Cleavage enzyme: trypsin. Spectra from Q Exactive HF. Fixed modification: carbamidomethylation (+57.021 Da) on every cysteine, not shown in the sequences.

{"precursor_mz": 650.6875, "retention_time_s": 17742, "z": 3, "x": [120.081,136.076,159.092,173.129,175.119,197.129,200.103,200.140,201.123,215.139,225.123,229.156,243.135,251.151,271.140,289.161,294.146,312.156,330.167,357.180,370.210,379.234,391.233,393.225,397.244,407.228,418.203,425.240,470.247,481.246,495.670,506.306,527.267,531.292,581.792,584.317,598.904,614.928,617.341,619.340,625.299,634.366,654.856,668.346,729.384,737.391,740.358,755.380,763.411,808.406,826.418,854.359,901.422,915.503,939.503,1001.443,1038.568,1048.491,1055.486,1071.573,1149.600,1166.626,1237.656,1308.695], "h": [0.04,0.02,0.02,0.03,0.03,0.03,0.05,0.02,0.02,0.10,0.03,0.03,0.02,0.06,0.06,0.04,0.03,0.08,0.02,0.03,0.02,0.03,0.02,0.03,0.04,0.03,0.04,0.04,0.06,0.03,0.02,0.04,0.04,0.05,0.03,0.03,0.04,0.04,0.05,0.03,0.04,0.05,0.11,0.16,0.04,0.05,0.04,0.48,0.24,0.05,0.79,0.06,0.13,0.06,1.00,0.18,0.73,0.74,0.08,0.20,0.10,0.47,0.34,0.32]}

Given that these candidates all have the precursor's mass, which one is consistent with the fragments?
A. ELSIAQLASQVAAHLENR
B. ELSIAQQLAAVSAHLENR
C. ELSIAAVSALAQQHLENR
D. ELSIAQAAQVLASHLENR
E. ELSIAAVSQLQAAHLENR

D (ELSIAQAAQVLASHLENR). The matched b and y ions number 9 for A, 10 for B, 7 for C, 17 for D and 7 for E.

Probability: 0.99
Fragment assignments: y8 = 939.503, y7 = 826.418, y9 = 1038.568, y6 = 755.380, y10 = 1166.626, y11 = 1237.656, y12 = 1308.695, y5 = 668.346, y12++ = 654.856, a2 = 215.139, y10-NH3 = 1149.600, b3-H2O = 312.156, y8++ = 470.247, int AQA = 271.140, int HL = 251.151, int AQ = 200.103, y4 = 531.292, y7-H2O = 808.406, y2 = 289.161, b4-H2O = 425.240, y3 = 418.203, int LS-CO = 173.129, y11++ = 619.340, int LEN = 357.180, y1 = 175.119, b2-H2O = 225.123, int LS = 201.123, b3 = 330.167, b2 = 243.135, int AAQV = 370.210